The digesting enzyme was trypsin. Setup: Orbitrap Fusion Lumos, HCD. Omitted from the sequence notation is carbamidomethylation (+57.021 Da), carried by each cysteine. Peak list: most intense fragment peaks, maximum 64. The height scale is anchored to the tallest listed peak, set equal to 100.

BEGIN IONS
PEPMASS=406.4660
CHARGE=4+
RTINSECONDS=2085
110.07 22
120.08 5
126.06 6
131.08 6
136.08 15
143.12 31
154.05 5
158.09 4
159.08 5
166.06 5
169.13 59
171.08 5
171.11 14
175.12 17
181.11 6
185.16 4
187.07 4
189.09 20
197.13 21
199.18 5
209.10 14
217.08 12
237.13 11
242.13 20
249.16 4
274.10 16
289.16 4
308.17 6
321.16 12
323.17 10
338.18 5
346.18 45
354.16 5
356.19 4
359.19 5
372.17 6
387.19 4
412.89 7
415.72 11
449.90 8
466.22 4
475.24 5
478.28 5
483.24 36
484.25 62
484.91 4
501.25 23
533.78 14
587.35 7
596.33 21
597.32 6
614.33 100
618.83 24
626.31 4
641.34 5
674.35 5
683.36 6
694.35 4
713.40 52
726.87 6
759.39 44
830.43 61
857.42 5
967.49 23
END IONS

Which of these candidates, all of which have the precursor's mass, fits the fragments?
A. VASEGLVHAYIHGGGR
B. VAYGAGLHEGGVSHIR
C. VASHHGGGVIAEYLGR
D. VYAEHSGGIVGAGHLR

Select A (VASEGLVHAYIHGGGR). The b and y ion matches total 21 for A, 4 for B, 5 for C and 1 for D.

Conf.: very high, 99%
Assignments: {"y1": 175.12, "y3": 289.16, "y4": 346.18, "y5": 483.24, "y5(2+)": 242.13, "y6": 596.33, "y7": 759.39, "y8": 830.43, "y8(2+)": 415.72, "y9": 967.49, "y9(2+)": 484.25, "y9(3+)": 323.17, "y10(2+)": 533.78, "y10(3+)": 356.19, "y12(2+)": 618.83, "y12(3+)": 412.89, "y13(2+)": 683.36, "y14(2+)": 726.87, "y14(3+)": 484.91, "b2": 171.11, "b4": 387.19, "y1-NH3": 158.09, "y5-NH3": 466.22, "y13-H2O(2+)": 674.35, "a2": 143.12, "a4": 359.19, "internal-AS-CO": 131.08, "internal-AS": 159.08, "internal-HA-CO": 181.11, "internal-EG": 187.07, "internal-SE-CO": 189.09, "internal-HA": 209.10, "internal-SE": 217.08, "internal-VH": 237.13, "internal-SEG": 274.10, "internal-VHA": 308.17, "internal-HAY": 372.17, "immonium H": 110.07, "immonium Y": 136.08}